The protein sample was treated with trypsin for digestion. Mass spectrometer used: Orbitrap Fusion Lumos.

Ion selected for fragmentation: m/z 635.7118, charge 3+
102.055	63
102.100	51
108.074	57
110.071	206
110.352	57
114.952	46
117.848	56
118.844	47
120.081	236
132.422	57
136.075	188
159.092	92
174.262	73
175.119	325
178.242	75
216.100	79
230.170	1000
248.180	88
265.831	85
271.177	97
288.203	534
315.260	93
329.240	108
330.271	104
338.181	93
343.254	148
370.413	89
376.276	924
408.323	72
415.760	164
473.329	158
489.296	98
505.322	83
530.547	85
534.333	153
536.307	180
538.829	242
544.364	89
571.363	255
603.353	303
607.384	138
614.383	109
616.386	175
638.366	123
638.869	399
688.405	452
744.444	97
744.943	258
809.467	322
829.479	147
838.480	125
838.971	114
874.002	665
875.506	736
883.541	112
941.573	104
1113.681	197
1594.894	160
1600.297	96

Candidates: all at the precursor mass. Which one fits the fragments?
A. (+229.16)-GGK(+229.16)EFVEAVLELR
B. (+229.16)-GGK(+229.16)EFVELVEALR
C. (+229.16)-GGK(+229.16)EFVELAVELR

A, i.e. (+229.16)-GGK(+229.16)EFVEAVLELR. Matched b and y ions by option: 11 for A, 8 for B and 9 for C.

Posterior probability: 99%
Annotated peaks:
y1: 175.119
y2: 288.203
y7: 829.479
b4++: 415.760
b5++: 489.296
b6++: 538.829
b7++: 603.353
b8++: 638.869
b9++: 688.405
b10++: 744.943
b11++: 809.467
y2-NH3: 271.177
E immonium: 102.055
F immonium: 120.081
intact tag: 230.170